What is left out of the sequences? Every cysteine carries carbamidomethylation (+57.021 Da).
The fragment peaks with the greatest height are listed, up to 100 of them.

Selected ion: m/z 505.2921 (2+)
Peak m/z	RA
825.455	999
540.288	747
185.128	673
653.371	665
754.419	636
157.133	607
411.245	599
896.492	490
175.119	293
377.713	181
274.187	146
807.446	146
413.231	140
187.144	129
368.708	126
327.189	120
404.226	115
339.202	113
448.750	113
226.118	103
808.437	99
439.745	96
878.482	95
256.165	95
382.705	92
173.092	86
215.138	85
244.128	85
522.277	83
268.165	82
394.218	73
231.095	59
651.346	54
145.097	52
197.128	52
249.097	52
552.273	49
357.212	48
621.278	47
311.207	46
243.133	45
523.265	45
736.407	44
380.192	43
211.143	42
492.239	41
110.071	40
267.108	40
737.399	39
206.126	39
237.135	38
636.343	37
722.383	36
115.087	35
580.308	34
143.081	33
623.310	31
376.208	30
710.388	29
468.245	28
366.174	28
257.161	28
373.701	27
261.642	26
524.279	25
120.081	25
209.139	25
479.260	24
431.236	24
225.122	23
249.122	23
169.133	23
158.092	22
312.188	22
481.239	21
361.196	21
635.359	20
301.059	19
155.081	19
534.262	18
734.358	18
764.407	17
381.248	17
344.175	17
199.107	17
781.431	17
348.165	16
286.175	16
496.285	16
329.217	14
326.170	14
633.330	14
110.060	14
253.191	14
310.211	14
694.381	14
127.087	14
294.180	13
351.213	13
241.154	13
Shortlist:
* IAATLEHVR (99%)
Modifications: none
Chemical formula: C44H76N14O13
Calculated mass: 1008.5716 Da
Error: -2.0 ppm
Matched intensity: 86%
Protein's organism: Homo sapiens
Order not shown by the fragments: none
Ions assigned:
- Imm-H, 110.071
- int. AA-28, 115.087
- int. AA, 143.081
- int. AT-28, 145.097
- int. AT-18, 155.081
- a2, 157.133
- y1-17, 158.092
- int. AT, 173.092
- y1, 175.119
- b2, 185.128
- int. TL-28, 187.144
- int. TL-18, 197.128
- int. HV-28, 209.139
- int. TL, 215.138
- int. LE-18, 225.122
- int. AAT-18, 226.118
- int. HV, 237.135
- int. LE, 243.133
- int. AAT, 244.128
- int. EH-18, 249.097
- b3, 256.165
- y2-17, 257.161
- y4-18(2+), 261.642
- int. EH, 267.108
- int. ATL-18, 268.165
- y2, 274.187
- int. ATL, 286.175
- y5(2+), 327.189
- a4, 329.217
- b4-18, 339.202
- int. EHV-18, 348.165
- b4, 357.212
- int. EHV, 366.174
- y6(2+), 377.713
- int. LEH, 380.192
- y3-17, 394.218
- y7-18(2+), 404.226
- y3, 411.245
- y7(2+), 413.231
- y8-18(2+), 439.745
- y8(2+), 448.750
- int. LEHV, 479.260
- int. TLEH, 481.239
- prec-18(2+), 496.285
- y4-18, 522.277
- y4-17, 523.265
- y4, 540.288
- y5-18, 635.359
- y5-17, 636.343
- y5, 653.371
- y6-17, 737.399
- y6, 754.419
- y7-18, 807.446
- y7, 825.455
- y8-18, 878.482
- y8, 896.492

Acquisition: The sample was taken from Homo sapiens. The method of fragmentation was HCD.